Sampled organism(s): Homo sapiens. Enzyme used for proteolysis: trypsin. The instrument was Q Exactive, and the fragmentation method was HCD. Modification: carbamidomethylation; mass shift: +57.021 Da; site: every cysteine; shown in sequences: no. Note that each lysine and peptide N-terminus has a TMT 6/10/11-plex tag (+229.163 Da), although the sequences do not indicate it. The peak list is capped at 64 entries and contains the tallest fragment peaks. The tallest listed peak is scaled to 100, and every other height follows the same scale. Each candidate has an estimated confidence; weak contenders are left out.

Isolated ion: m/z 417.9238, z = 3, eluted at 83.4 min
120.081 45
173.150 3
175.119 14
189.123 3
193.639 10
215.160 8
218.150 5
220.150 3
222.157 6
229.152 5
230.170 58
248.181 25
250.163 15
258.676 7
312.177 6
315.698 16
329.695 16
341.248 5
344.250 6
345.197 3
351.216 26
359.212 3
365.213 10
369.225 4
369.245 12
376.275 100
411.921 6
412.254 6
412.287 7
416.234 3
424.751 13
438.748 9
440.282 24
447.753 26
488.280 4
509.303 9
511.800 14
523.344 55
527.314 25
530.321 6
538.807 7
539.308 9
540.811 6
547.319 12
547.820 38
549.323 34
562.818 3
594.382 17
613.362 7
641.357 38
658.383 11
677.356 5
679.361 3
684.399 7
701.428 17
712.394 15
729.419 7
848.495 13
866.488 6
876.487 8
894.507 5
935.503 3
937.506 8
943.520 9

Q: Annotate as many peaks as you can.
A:
mz,ion
376.275,y1 +K
523.344,y2 +F
594.382,y3 +A
866.488,y6 +ASN
193.639,b1++ +R
658.383,b4 +ASN
329.695,b4++
729.419,b5 +A
365.213,b5++
876.487,b6 +F
438.748,b6++
440.282,b2-NH3
220.150,b2-H2O++
527.314,b3-NH3
641.357,b4-NH3
712.394,b5-NH3
701.428,a5
848.495,a6
411.921,p-H2O+++
120.081,Imm-F
230.170,cleaved tag
412.254,p-H2O+++ iso1

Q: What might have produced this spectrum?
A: RASNAFK, very likely

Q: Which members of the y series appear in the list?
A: y1, y2, y3 and y6.

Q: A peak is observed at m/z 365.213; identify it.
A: The signal at m/z 365.213 is annotated b5++: the first 5 residues (RASNA), charge 2+.